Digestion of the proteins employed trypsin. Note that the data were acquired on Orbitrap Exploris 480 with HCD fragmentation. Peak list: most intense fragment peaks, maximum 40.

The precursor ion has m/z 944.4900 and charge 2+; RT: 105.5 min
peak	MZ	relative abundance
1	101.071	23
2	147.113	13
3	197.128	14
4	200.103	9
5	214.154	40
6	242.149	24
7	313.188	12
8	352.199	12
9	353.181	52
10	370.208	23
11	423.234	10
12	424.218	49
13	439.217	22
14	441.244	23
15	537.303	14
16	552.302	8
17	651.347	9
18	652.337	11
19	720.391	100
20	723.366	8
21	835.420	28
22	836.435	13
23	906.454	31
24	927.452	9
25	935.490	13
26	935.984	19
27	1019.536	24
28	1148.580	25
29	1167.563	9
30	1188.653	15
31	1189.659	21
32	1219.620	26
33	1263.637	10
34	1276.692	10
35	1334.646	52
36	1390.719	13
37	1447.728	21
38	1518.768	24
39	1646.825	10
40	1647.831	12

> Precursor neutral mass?
It comes to 1886.965 Da, via (m/z − 1.00728) × 2.

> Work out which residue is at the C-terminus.
Lysine (K).

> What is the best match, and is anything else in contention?
QIQALDAELADPALYEK (99%)

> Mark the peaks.
101.071: a1, 147.113: y1, 200.103: int(QA), 214.154: a2, 242.149: b2, 313.188: int(IQA), 352.199: b3-H2O, 353.181: b3-NH3, 370.208: b3, 423.234: b4-H2O, 424.218: b4-NH3, 439.217: y3, 441.244: b4, 537.303: b5-NH3, 552.302: y4, 651.347: b6-H2O, 720.391: y6, 723.366: b7-NH3, 835.420: y7, 906.454: y8, 1019.536: y9, 1148.580: y10, 1219.620: y11, 1334.646: y12, 1447.728: y13, 1518.768: y14, 1646.825: y15, 1647.831: y15 M+1

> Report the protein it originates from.
ATP-binding component of ABC transporter (RL1576, Q1MIY9, Rhizobium johnstonii), residues 572 to 588 (not unique: other genes encoding it, 10).

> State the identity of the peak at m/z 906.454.
The peak at m/z 906.454 is y8: the last 8 residues (ADPALYEK), charge 1+.

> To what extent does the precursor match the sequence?
The m/z calculates to 944.4886, so the error is +1.5 ppm.

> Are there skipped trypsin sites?
No, none.